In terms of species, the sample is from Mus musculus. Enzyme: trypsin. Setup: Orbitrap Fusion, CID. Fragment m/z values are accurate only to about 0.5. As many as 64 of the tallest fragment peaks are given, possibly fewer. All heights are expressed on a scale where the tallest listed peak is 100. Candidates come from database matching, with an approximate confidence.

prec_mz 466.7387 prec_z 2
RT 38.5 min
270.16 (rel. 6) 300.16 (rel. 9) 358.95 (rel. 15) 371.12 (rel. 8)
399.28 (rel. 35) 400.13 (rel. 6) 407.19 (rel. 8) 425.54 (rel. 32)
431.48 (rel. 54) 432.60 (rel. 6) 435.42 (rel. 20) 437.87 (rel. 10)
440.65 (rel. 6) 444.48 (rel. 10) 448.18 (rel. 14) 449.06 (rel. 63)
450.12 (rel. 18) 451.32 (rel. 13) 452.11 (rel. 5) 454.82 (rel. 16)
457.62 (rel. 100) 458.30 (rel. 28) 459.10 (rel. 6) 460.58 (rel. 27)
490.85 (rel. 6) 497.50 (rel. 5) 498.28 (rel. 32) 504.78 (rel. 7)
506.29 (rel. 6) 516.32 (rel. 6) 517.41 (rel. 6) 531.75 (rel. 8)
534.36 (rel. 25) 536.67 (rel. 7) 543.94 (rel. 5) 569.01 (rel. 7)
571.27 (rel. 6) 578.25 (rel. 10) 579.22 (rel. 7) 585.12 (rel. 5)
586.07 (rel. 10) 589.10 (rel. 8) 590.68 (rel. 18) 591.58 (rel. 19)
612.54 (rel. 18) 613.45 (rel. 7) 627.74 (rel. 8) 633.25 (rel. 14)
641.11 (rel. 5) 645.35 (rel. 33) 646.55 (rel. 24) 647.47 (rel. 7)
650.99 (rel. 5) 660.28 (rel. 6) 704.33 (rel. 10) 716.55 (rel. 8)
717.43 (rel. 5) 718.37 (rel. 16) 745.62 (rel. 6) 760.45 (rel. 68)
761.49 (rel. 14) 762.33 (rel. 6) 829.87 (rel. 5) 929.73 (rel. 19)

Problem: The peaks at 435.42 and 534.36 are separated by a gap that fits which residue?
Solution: Between the peaks lies a gap of 98.94, matching valine (V), for which the residue mass is 99.07.

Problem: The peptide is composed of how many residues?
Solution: It has 8 residues.

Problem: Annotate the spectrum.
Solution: y2 +DR[+10.0083] at 300.16, y3 +V at 399.28, y4 +V at 498.28, y5 +F at 645.35, y6 +D at 760.45, y7++ +T at 431.48, b4 at 435.42, b5 +V at 534.36, b6 +V at 633.25, b3-H2O at 270.16, b5-H2O at 516.32, a5 at 506.29, p-H2O++ at 457.62, y3 M+1 at 400.13, y6 M+1 at 761.49

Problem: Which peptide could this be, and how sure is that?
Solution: ATDFVVDR[+10.0083] (99%)

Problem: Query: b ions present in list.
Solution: b4, b5 and b6.

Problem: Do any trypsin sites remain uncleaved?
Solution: No.

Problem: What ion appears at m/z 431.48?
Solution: The m/z 431.48 peak is y7++, meaning the last 7 residues (TDFVVDR), charge 2+.

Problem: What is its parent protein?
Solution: Isocitrate dehydrogenase [NADP], mitochondrial (Idh2, P54071), residues 181 to 188.